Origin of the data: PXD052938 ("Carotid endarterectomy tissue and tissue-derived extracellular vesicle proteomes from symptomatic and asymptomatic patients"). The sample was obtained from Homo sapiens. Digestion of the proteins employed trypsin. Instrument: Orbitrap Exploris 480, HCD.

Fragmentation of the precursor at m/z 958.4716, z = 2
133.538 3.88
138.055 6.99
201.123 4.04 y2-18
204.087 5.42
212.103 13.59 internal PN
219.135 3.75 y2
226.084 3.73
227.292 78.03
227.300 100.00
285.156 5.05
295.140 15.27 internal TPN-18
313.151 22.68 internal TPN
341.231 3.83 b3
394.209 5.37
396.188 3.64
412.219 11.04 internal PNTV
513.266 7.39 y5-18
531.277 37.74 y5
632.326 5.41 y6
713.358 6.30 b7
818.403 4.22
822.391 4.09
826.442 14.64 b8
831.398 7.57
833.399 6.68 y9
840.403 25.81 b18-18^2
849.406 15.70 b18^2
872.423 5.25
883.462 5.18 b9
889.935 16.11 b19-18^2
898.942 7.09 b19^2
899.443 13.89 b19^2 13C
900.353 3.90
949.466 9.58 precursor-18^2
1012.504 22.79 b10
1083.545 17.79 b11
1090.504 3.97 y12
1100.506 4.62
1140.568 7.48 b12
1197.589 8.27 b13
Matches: {"ALRDGAELGEAGGSTPNTVT": "99%"}
Calculated monoisotopic mass: 1914.9283 Da
Precursor error: +0.2 ppm
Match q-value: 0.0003
Organism: Homo sapiens
Neutral mass: 1914.929 Da
Residues the ladder does not order: A1-R3, D4-E7, P16-T18